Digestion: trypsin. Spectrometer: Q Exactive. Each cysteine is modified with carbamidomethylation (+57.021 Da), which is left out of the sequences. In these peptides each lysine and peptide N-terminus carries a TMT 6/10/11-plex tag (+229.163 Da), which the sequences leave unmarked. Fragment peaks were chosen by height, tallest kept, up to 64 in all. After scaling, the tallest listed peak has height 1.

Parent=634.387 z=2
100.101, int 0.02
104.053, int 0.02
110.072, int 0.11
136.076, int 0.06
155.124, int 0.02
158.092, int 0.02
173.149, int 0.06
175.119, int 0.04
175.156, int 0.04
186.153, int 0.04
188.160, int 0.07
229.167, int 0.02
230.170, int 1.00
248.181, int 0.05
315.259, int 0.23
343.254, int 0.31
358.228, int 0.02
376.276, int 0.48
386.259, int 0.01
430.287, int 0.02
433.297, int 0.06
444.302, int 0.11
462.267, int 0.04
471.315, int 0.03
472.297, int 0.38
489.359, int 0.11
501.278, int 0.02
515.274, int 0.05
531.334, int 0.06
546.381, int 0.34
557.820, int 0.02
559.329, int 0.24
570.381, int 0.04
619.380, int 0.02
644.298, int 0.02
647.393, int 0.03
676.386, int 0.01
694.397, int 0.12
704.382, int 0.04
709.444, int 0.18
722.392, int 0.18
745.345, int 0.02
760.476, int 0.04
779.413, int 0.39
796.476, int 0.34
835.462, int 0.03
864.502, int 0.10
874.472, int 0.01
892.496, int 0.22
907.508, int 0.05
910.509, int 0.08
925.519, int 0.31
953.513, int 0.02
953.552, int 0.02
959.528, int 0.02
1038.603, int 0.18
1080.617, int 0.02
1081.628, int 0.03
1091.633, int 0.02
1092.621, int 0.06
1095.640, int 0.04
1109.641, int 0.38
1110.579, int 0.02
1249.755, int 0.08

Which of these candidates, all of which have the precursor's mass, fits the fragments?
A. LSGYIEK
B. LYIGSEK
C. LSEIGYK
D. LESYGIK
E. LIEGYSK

Pick D, LESYGIK.

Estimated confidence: confident, 99%
Labelled peaks: 136.076 is imm Y, 230.170 is cleaved tag, 315.259 is a(1), 343.254 is b(1), 376.276 is y(1), 444.302 is a(2), 472.297 is b(2), 489.359 is y(2), 531.334 is a(3), 546.381 is y(3), 559.329 is b(3), 694.397 is a(4), 704.382 is b(4)-H2O, 709.444 is y(4), 722.392 is b(4), 779.413 is b(5), 796.476 is y(5), 864.502 is a(6), 892.496 is b(6), 907.508 is y(6)-H2O, 925.519 is y(6)